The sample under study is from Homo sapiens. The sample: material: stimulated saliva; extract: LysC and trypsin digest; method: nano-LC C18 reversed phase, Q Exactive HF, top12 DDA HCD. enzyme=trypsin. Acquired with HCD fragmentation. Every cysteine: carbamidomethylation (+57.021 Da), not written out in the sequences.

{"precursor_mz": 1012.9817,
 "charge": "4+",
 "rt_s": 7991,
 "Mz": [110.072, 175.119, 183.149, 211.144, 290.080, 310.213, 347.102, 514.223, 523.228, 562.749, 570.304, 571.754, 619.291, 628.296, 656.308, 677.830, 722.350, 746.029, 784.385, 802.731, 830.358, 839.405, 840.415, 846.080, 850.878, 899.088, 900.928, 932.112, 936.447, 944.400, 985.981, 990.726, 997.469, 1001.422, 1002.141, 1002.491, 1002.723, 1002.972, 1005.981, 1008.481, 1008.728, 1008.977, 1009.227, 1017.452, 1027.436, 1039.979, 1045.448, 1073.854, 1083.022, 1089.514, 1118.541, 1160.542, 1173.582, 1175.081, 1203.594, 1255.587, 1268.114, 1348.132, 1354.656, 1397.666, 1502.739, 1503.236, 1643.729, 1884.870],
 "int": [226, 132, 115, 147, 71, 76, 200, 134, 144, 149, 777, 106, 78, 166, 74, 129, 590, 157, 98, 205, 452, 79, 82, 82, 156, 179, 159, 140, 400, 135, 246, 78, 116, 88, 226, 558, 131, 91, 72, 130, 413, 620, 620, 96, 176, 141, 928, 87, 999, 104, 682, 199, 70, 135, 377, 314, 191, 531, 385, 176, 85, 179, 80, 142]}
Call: RGGICNGDGGTPLVCEGLAHGVASFSLGPCGRGPDFFTR
Est. probability: 0.90
PTMs: only the fixed ones | Chemical formula: C172H266N54O54S3 | Theoretical neutral mass: 4047.8891 Da | Precursor error: +2.1 ppm | Source protein: Azurocidin (AZU1, P20160) | Species: Homo sapiens
Fragment matches: 110.072 -> immonium H, 175.119 -> y1, 183.149 -> int. PL-CO, 211.144 -> int. PL, 290.080 -> int. CE, 310.213 -> int. PLV, 347.102 -> int. CEG, 514.223 -> b11-H2O^2, 523.228 -> b11^2, 562.749 -> b12-H2O^2, 570.304 -> y4, 571.754 -> b12^2, 619.291 -> b13-H2O^2, 628.296 -> b13^2, 656.308 -> int. PLVCEG, 677.830 -> b14^2, 722.350 -> y20^3, 746.029 -> y21^3, 802.731 -> y23^3, 830.358 -> b8, 839.405 -> y7, 840.415 -> y7+i, 850.878 -> b17^2, 899.088 -> y25^3, 900.928 -> y16^2, 932.112 -> y26^3, 936.447 -> y17^2, 944.400 -> b10, 985.981 -> y18^2, 1005.981 -> y19-NH3^2, 1008.481 -> parent-H2O^4, 1008.728 -> parent-NH3^4, 1008.977 -> parent-NH3^4+i, 1009.227 -> parent-NH3^4+2i, 1017.452 -> a11, 1027.436 -> b11-H2O, 1039.979 -> b21^2, 1045.448 -> b11, 1073.854 -> y31^3, 1083.022 -> y20^2, 1089.514 -> b22^2, 1118.541 -> y21^2, 1160.542 -> b35^3, 1175.081 -> y22^2, 1203.594 -> y23^2, 1255.587 -> b13, 1268.114 -> y24^2, 1348.132 -> y25^2, 1354.656 -> b14, 1397.666 -> y26^2, 1502.739 -> y28^2, 1503.236 -> y28^2+i, 1643.729 -> b16, 1884.870 -> b19